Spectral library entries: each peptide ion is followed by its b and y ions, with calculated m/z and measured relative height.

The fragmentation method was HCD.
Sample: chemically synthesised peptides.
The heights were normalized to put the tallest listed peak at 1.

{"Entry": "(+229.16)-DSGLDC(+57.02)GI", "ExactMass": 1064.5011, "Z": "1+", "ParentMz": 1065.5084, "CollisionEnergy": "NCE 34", "peak_list": [[345.197, 0.490, "b1"], [349.154, 0.040, "y3"], [432.229, 0.210, "b2"], [489.251, 0.390, "b3"], [602.335, 0.280, "b4"], [717.362, 1.000, "b5"], [721.319, 0.010, "y7"], [877.392, 0.130, "b6"], [934.414, 0.120, "b7"]]}

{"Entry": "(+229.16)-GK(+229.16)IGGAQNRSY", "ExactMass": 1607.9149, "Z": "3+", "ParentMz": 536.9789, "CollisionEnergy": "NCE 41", "peak_list": [[182.081, 0.340, "y1"], [269.113, 0.200, "y2"], [322.728, 0.310, "b2^2"], [407.781, 0.180, "b4^2"], [425.214, 0.090, "y3"], [436.292, 0.560, "b5^2"], [471.810, 0.900, "b6^2"], [535.840, 0.760, "b7^2"], [592.861, 0.800, "b8^2"], [667.316, 0.090, "y5"], [795.374, 0.210, "y7"], [852.396, 1.000, "y8"], [942.614, 0.120, "b6"], [965.480, 0.450, "y9"]]}

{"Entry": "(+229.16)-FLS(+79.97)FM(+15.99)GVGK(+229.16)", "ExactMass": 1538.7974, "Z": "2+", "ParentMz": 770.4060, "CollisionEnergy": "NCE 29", "peak_list": [[376.276, 0.460, "y1"], [377.239, 1.000, "b1"], [433.297, 0.870, "y2"], [490.323, 0.910, "b2"], [532.366, 0.230, "y3"], [589.387, 0.570, "y4"], [657.321, 0.080, "b3"], [736.422, 0.260, "y5"], [883.491, 0.650, "y6"], [951.425, 0.190, "b5"], [1050.489, 0.210, "y7"], [1107.515, 0.150, "b7"]]}

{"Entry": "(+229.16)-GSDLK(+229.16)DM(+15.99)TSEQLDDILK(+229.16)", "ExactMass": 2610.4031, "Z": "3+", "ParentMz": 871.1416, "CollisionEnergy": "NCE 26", "peak_list": [[376.276, 0.510, "y1"], [480.300, 0.070, "b5^2"], [489.251, 0.440, "b3"], [489.360, 0.360, "y2"], [537.324, 0.100, "y7^2"], [537.813, 1.000, "b6^2"], [602.335, 0.080, "b4"], [602.444, 0.420, "y3"], [611.331, 0.080, "b7^2"], [661.855, 0.130, "b8^2"], [705.371, 0.090, "b9^2"], [717.471, 0.490, "y4"], [769.892, 0.320, "b10^2"], [832.498, 0.270, "y5"], [833.922, 0.270, "b11^2"], [890.464, 0.240, "b12^2"], [945.582, 0.130, "y6"], [947.977, 0.420, "b13^2"], [1005.491, 0.500, "b14^2"], [1062.087, 0.480, "y14^2"], [1073.640, 0.100, "y7"], [1118.575, 0.120, "b16^2"]]}

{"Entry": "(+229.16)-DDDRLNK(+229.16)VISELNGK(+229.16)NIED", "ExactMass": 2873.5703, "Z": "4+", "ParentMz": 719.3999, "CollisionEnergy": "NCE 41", "peak_list": [[134.045, 0.170, "y1"], [345.197, 0.410, "b1"], [366.180, 0.160, "b4^2"], [439.251, 0.060, "b7^3"], [460.224, 1.000, "b2"], [509.968, 0.090, "b9^3"], [538.979, 0.160, "b10^3"], [575.251, 0.330, "b3"], [581.993, 0.820, "b11^3"], [619.688, 0.200, "b12^3"], [657.702, 0.330, "b13^3"], [658.372, 0.240, "b7^2"], [676.709, 0.070, "b14^3"], [707.906, 0.210, "b8^2"], [764.448, 0.170, "b9^2"], [795.795, 0.090, "b15^3"], [805.792, 0.090, "y17^3"], [807.964, 0.140, "b10^2"], [833.809, 0.280, "b16^3"], [872.486, 0.340, "b11^2"], [904.494, 0.240, "y6"], [929.028, 0.090, "b12^2"], [1014.560, 0.090, "b14^2"], [1018.537, 0.090, "y7"]]}